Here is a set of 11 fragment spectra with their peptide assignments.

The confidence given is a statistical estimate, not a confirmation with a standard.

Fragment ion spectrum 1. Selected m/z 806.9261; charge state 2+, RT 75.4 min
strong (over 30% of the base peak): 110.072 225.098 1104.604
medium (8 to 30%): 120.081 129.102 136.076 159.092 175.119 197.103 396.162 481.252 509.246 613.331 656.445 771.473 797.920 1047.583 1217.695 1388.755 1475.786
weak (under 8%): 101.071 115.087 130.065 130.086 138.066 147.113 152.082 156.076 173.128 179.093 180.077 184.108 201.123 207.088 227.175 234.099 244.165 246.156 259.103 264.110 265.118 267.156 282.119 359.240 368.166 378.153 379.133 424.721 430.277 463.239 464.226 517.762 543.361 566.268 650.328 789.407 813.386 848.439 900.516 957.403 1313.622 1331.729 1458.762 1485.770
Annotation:
175.119 → y1+ +R
246.156 → y2+ +A
359.240 → y3+ +I
430.277 → y4+ +A
543.361 → y5+ +L
656.445 → y6+ +I
771.473 → y7+ +D
900.516 → y8+ +E
1047.583 → y9+ +F
1104.604 → y10+ +G
1217.695 → y11+ +I
1331.729 → y12+ +N
1388.755 → y13+ +G
1475.786 → y14+ +S
225.098 → b2+ +HS
282.119 → b3+ +G
396.162 → b4+ +N
509.246 → b5+ +I
566.268 → b6+ +G
957.403 → b9+ +FED
1458.762 → y14-NH3+
207.088 → b2-H2O+
264.110 → b3-H2O+
378.153 → b4-H2O+
379.133 → b4-NH3+
197.103 → a2+
368.166 → a4+
481.252 → a5+
797.920 → prec-H2O++
227.175 → int IL
259.103 → int SGN
110.072 → immonium H
120.081 → immonium F
Sequence: HSGNIGFEDILAIAR
How sure: 0.99
Could also be: none found
Chemical formula: C71H113N21O22
Monoisotopic mass: 1611.8369 Da
Explained intensity: 74%
Protein's organism: Drosophila melanogaster
Observed mass: 1611.838 Da

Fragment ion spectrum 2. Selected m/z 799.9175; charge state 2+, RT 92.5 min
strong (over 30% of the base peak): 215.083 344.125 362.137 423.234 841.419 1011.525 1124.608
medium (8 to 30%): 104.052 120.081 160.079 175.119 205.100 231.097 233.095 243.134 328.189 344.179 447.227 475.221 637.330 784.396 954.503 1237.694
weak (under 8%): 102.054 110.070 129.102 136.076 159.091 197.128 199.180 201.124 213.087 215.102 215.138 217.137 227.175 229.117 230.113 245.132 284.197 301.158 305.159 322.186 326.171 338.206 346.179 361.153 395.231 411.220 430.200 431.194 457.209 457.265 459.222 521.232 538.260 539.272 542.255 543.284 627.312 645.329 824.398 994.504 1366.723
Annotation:
175.119 → y1+ +R
322.186 → y2+ +F
423.234 → y3+ +T
538.260 → y4+ +D
637.330 → y5+ +V
784.396 → y6+ +F
841.419 → y7+ +G
954.503 → y8+ +L
1011.525 → y9+ +G
1124.608 → y10+ +L
1237.694 → y11+ +L
1366.723 → y12+ +E
233.095 → b2+ +MT
362.137 → b3+ +E
475.221 → b4+ +L
645.329 → b6+ +LG
305.159 → y2-NH3+
521.232 → y4-NH3+
824.398 → y7-NH3+
994.504 → y9-NH3+
215.083 → b2-H2O+
344.125 → b3-H2O+
457.209 → b4-H2O+
627.312 → b6-H2O+
205.100 → a2+
447.227 → a4+
199.180 → int LL-CO
213.087 → int TE-H2O
215.102 → int VD
215.138 → int EL-CO
227.175 → int LL
231.097 → int TE
243.134 → int EL
284.197 → int LLG
326.171 → int TEL-H2O
344.179 → int TEL
457.265 → int TELL
102.054 → immonium E
104.052 → immonium M
120.081 → immonium F
Sequence: MTELLGLGFVDTFR
How sure: 0.99
Could also be: none found
Chemical formula: C73H115N17O21S
Monoisotopic mass: 1597.8174 Da
Explained intensity: 85%
Protein's organism: Drosophila melanogaster
Observed mass: 1597.820 Da

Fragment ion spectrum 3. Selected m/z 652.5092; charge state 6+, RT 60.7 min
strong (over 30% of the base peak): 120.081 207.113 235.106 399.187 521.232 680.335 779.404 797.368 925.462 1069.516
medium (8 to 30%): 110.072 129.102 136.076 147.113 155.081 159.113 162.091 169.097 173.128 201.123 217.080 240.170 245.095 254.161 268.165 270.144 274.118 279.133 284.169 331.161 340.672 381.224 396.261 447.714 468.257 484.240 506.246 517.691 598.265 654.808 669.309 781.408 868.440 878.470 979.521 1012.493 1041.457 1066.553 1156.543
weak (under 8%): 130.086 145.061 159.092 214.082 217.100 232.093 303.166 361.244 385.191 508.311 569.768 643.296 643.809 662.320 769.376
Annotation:
147.113 → y1+ +K
284.169 → y2+ +H
381.224 → y3+ +P
468.257 → y4+ +S
680.335 → y6+ +PD
340.672 → y6++
779.404 → y7+ +V
878.470 → y8+ +V
979.521 → y9+ +T
1066.553 → y10+ +S
254.161 → b2+ +RP
506.246 → b4+ +HD
669.309 → b5+ +Y
797.368 → b6+ +Q
399.187 → b6++
447.714 → b7++ +P
1041.457 → b8+ +M[Oxidation]
521.232 → b8++
598.265 → b10++ +PG
654.808 → b11++ +I
129.102 → y1-H2O+
130.086 → y1-NH3+
662.320 → y6-H2O+
769.376 → a6+
145.061 → int SG
155.081 → int PG
169.097 → int PA
173.128 → int IS-CO
201.123 → int IS
214.082 → int SSG-H2O
217.080 → int TD
217.100 → int PM[Oxidation]-CO
232.093 → int SSG
245.095 → int PM[Oxidation]
268.165 → int PGI
270.144 → int TPA
331.161 → int VSSG
396.261 → int KPAV
484.240 → int PGITD
110.072 → immonium H
136.076 → immonium Y
Sequence: RPHDYQPM[Oxidation]PGITDTPAIKPAVVSSGVISTVVPDSPHK
How sure: 0.99
Could also be: none found
Chemical formula: C173H277N47O54S
Monoisotopic mass: 3909.0095 Da
Explained intensity: 61%
Protein's organism: Drosophila melanogaster
Observed mass: 3909.012 Da

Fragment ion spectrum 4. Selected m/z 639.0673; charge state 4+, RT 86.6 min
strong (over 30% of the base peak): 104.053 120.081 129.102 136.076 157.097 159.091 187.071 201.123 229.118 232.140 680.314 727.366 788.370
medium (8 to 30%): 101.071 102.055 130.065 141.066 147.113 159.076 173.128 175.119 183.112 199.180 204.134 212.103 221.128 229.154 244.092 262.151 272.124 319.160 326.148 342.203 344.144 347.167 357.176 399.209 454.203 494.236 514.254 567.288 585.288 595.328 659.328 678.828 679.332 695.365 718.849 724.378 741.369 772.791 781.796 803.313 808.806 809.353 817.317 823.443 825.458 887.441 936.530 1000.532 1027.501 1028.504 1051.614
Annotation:
175.119 → y1+ +R
262.151 → y2+ +S
399.209 → y3+ +H
659.328 → y5+ +LM[Oxidation]
788.370 → y6+ +E
887.441 → y7+ +V
1000.532 → y8+ +L
727.366 → y12++
1027.501 → y17++
157.097 → b2+ +GV
272.124 → b3+ +D
741.369 → b7+
595.328 → y5-CH4SO+
724.378 → y6-CH4SO+
823.443 → y7-CH4SO+
936.530 → y8-CH4SO+
695.365 → y12-CH4SO++
718.849 → y12-NH3++
129.102 → a2+
326.148 → int PNN
342.203 → int LLD
344.144 → int DLD
357.176 → int LDQ
454.203 → int PNNQ
567.288 → int PNNQL
101.071 → immonium Q
102.055 → immonium E
104.053 → immonium M
Sequence: GVDLDQLLDMPNNQLVELM[Oxidation]HSR
How sure: 0.99
Could also be: none found
Chemical formula: C107H177N31O37S2
Monoisotopic mass: 2552.2363 Da
Explained intensity: 46%
Protein's organism: Drosophila melanogaster
Observed mass: 2552.240 Da

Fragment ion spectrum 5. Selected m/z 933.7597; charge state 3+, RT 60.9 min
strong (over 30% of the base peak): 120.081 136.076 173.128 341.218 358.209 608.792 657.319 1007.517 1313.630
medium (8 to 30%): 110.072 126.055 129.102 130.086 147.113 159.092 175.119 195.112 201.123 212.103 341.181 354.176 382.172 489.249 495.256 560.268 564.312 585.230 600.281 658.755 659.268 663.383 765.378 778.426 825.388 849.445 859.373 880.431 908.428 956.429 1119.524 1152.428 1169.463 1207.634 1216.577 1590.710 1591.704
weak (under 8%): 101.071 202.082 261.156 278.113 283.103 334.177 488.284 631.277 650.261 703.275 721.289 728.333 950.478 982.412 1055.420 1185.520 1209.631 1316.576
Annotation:
147.113 → y1+ +K
261.156 → y2+ +N
358.209 → y3+ +P
489.249 → y4+ +M
908.428 → y7+ +YQQ
1119.524 → y9+ +PN
560.268 → y9++
1216.577 → y10+ +P
608.792 → y10++
1313.630 → y11+ +P
657.319 → y11++
278.113 → b3+ +GGY
721.289 → b9+
1055.420 → b12+ +GYN
1169.463 → b13+ +N
129.102 → y1-H2O+
130.086 → y1-NH3+
341.181 → y3-NH3+
600.281 → y5-NH3+
728.333 → y6-NH3+
703.275 → b9-H2O+
1152.428 → b13-NH3+
195.112 → int PP
202.082 → int GGS
212.103 → int PN
101.071 → immonium Q
120.081 → immonium F
136.076 → immonium Y
Sequence: GGYGGGSGQGYNNFAVPPPNYQQMPNK
How sure: 0.90
Could also be: none found
Chemical formula: C123H175N35O39S
Monoisotopic mass: 2798.2507 Da
Explained intensity: 57%
Protein's organism: Drosophila melanogaster
Observed mass: 2798.257 Da

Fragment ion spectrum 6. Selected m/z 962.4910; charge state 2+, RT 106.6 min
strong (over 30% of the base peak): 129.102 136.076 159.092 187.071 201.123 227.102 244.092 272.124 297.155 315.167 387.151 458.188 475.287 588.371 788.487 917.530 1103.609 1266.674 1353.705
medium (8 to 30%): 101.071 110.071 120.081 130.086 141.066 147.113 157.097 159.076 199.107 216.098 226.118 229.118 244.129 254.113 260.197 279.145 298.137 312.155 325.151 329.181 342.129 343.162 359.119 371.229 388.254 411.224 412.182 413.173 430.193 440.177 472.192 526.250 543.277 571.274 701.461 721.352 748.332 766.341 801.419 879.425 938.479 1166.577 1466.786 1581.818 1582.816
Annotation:
147.113 → y1+ +K
260.197 → y2+ +L
388.254 → y3+ +Q
475.287 → y4+ +S
588.371 → y5+ +L
701.461 → y6+ +L
788.487 → y7+ +S
917.530 → y8+ +E
1103.609 → y9+ +W
1266.674 → y10+ +Y
1353.705 → y11+ +S
1466.786 → y12+ +I
1581.818 → y13+ +D
187.071 → b2+ +AD
244.092 → b3+ +G
343.162 → b4+ +V
458.188 → b5+ +D
571.274 → b6+ +I
129.102 → y1-H2O+
130.086 → y1-NH3+
371.229 → y3-NH3+
325.151 → b4-H2O+
440.177 → b5-H2O+
159.076 → a2+
216.098 → a3+
315.167 → a4+
430.193 → a5+
543.277 → a6+
157.097 → int GV
201.123 → int IS
229.118 → int DI
272.124 → int DGV
329.181 → int LSQ
387.151 → int DGVD
101.071 → immonium Q
136.076 → immonium Y
159.092 → immonium W
1582.816 → y13+ M+1
Sequence: ADGVDISYWESLLSQLK
How sure: 0.99
Could also be: none found
Chemical formula: C87H134N20O29
Monoisotopic mass: 1922.9626 Da
Explained intensity: 74%
Observed mass: 1922.967 Da

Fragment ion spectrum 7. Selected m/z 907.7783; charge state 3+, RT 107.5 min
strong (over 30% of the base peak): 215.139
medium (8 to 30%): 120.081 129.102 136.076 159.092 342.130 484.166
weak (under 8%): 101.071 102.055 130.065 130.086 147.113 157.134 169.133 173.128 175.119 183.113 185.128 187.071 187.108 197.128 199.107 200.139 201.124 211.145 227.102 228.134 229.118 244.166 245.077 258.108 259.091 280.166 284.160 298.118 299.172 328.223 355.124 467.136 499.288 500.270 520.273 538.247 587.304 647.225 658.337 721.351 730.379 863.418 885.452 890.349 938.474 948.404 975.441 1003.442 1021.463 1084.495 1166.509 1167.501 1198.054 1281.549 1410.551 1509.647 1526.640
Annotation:
215.139 → y2+ +PV
328.223 → y3+ +I
355.124 → b3+ +[Gln->pyro-Glu]-QNE
484.166 → b4+ +E
647.225 → b5+ +Y
890.349 → b7+ +KD
1003.442 → b8+ +L
1166.509 → b9+ +Y
1281.549 → b10+ +D
1410.551 → b11+ +E
1509.647 → b12+ +V
948.404 → b15++ +KEE
197.128 → y2-H2O+
467.136 → b4-NH3+
975.441 → a8+
157.134 → int AL-CO
173.128 → int LS-CO
183.113 → int LS-H2O
185.128 → int AL
200.139 → int LN-CO
201.124 → int LS
211.145 → int IP
228.134 → int LN
229.118 → int DL
245.077 → int DE
259.091 → int EE
299.172 → int ALN
500.270 → int KEEL
520.273 → int YKDL
101.071 → immonium Q
102.055 → immonium E
136.076 → immonium Y
Sequence: [Gln->pyro-Glu]-QNEEYKDLYDEVKEELSALNIPV
How sure: 0.99
Could also be: none found
Chemical formula: C121H185N27O44
Monoisotopic mass: 2720.3069 Da
Explained intensity: 62%
Protein's organism: Drosophila melanogaster
Observed mass: 2720.313 Da

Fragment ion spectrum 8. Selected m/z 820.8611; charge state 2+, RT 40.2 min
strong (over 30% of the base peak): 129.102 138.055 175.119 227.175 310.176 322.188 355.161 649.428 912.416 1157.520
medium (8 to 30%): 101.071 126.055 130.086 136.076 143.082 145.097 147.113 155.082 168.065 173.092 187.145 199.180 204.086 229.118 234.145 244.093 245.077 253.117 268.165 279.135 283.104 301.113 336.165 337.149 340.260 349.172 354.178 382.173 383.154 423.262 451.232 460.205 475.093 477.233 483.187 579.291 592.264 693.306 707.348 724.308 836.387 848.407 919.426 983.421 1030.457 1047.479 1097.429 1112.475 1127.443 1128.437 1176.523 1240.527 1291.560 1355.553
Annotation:
175.119 → y1+ +R
322.188 → y2+ +F
451.232 → y3+ +E
579.291 → y4+ +Q
707.348 → y5+ +Q
836.387 → y6+ +E
983.421 → y7+ +M[Oxidation]
1240.527 → y9+ +EQ
1355.553 → y10+ +D
173.092 → b2+ +AT
919.426 → y7-CH4SO+
1047.479 → y8-CH4SO+
1176.523 → y9-CH4SO+
1291.560 → y10-CH4SO+
155.082 → b2-H2O+
268.165 → b3-H2O+
145.097 → a2+
101.071 → immonium Q
Sequence: ATIDEQM[Oxidation]EQQEFR
How sure: 0.99
Could also be: none found
Chemical formula: C67H105N19O27S
Monoisotopic mass: 1639.7148 Da
Explained intensity: 29%
Protein's organism: Drosophila melanogaster
Observed mass: 1639.708 Da

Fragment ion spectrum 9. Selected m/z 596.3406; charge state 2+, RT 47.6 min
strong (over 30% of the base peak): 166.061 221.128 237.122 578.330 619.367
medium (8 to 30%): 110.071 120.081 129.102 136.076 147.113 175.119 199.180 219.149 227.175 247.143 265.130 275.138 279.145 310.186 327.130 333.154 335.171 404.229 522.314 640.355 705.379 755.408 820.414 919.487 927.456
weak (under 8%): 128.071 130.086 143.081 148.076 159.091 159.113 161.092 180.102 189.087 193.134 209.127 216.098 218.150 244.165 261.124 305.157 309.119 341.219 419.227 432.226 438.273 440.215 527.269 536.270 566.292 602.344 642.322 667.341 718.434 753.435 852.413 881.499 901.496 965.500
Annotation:
147.113 → y1+ +K
218.150 → y2+ +A
705.379 → y7+
852.413 → y8+ +M[Oxidation]
965.500 → y9+ +L
227.175 → b2+ +II
129.102 → y1-H2O+
130.086 → y1-NH3+
901.496 → y9-CH4SO+
199.180 → a2+
Sequence: IILM[Oxidation]SATIDAK
How sure: 0.90
Could also be: none found
Chemical formula: C52H94N12O17S
Monoisotopic mass: 1190.6581 Da
Explained intensity: 12%
Observed mass: 1190.667 Da

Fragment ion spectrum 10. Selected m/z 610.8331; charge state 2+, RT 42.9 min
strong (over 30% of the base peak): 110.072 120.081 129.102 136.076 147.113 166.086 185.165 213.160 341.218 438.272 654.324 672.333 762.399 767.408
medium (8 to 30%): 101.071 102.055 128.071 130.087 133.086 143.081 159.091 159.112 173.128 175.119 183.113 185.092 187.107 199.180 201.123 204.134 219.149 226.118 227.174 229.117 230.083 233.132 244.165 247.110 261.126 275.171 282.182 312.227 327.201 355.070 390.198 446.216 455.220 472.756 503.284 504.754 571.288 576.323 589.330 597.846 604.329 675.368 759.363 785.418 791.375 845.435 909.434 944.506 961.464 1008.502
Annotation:
147.113 → y1+ +K
204.134 → y2+ +G
275.171 → y3+ +A
390.198 → y4+ +D
503.284 → y5+ +L
604.329 → y6+ +T
675.368 → y7+ +A
762.399 → y8+ +S
909.434 → y9+ +M[Oxidation]
455.220 → y9++
1008.502 → y10+ +V
504.754 → y10++
213.160 → b2+ +LV
312.227 → b3+ +V
129.102 → y1-H2O+
130.087 → y1-NH3+
187.107 → y2-NH3+
845.435 → y9-CH4SO+
446.216 → y9-H2O++
944.506 → y10-CH4SO+
472.756 → y10-CH4SO++
185.165 → a2+
Sequence: LVVM[Oxidation]SATLDAGK
How sure: 0.99
Could also be: none found
Chemical formula: C52H93N13O18S
Monoisotopic mass: 1219.6482 Da
Explained intensity: 43%
Protein's organism: Drosophila melanogaster
Observed mass: 1219.652 Da

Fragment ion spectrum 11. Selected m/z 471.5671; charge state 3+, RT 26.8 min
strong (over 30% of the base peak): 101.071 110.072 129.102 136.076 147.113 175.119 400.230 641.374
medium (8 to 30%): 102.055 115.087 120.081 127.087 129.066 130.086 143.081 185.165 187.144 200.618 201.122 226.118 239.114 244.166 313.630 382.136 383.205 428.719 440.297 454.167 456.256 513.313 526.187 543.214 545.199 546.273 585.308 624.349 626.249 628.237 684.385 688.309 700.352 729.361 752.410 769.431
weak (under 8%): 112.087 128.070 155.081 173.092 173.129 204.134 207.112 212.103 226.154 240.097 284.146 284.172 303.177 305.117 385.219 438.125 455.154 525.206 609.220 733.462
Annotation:
175.119 → y1+ +R
303.177 → y2+ +Q
400.230 → y3+ +P
200.618 → y3++
513.313 → y4+ +L
641.374 → y5+ +Q
769.431 → y6+ +Q
385.219 → y6++
585.308 → y10++
543.214 → b5+
383.205 → y3-NH3+
624.349 → y5-NH3+
752.410 → y6-NH3+
454.167 → b4-H2O+
455.154 → b4-NH3+
525.206 → b5-H2O+
526.187 → b5-NH3+
626.249 → b6-H2O+
101.071 → a1+
155.081 → int AT-H2O
173.092 → int AT
226.118 → int PQ
112.087 → immonium R-NH3
Sequence: QDNNATQQLPQR
How sure: 0.99
Could also be: none found
Chemical formula: C56H93N21O22
Monoisotopic mass: 1411.6804 Da
Explained intensity: 44%
Observed mass: 1411.679 Da

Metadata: Species of origin: Drosophila melanogaster. Protein cleavage by trypsin. Acquisition: HCD on Q Exactive.